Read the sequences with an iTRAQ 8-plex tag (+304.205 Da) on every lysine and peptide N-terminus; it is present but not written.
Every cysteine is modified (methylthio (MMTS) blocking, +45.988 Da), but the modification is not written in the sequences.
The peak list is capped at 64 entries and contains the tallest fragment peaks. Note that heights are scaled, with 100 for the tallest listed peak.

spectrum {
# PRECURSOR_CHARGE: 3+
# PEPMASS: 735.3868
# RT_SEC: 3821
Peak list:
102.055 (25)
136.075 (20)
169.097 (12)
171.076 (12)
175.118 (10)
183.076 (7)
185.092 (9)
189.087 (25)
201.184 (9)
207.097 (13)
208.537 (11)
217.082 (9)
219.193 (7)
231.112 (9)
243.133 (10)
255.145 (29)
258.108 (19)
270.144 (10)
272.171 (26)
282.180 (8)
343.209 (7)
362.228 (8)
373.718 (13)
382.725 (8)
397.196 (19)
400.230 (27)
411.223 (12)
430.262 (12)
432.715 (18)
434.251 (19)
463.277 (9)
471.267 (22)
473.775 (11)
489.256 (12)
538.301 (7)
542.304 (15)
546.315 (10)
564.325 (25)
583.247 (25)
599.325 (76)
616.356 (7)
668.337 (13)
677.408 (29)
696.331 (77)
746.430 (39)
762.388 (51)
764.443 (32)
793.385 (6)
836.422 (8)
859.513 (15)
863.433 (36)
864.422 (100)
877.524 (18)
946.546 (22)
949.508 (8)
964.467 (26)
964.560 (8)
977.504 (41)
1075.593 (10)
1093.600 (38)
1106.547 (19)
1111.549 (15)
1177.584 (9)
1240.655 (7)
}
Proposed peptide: GTTLSLSEFTTYGAAGAPR
ID confidence: very strong
Modified residues: only the fixed ones | Formula: C90[13C]7H154N25[15N]O32 | Monoisotopic mass: 2203.1428 Da | Precursor mass error: -1.9 ppm | Explained intensity: 55% | Neutral mass: 2203.139 Da | Stretches of unproven order: none
Fragment matches: 175.118: y1, 272.171: y2, 343.209: y3, 400.230: y4, 471.267: y5, 542.304: y6, 599.325: y7, 762.388: y8, 863.433: y9, 964.467: y10, 1111.549: y11, 362.228: b1, 463.277: b2, 564.325: b3, 677.408: b4, 764.443: b5, 877.524: b6, 964.560: b7, 1093.600: b8, 1240.655: b9, 255.145: y2-NH3, 546.315: b3-H2O, 746.430: b5-H2O, 859.513: b6-H2O, 946.546: b7-H2O, 1075.593: b8-H2O, 169.097: int AP, 189.087: int SE-CO, 217.082: int SE, 102.055: Imm-E, 136.075: Imm-Y

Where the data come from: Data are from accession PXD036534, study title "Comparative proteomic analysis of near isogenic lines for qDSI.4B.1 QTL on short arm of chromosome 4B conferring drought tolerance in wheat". The sample analysed here came from Triticum aestivum. The sample: strain: near-isogenic line pair qDSI.4B.1-8; material: flag leaf; time: 7 days after anthesis; fraction: 8. The peptides come from proteins digested with trypsin. Instrument for these spectra: Q Exactive HF.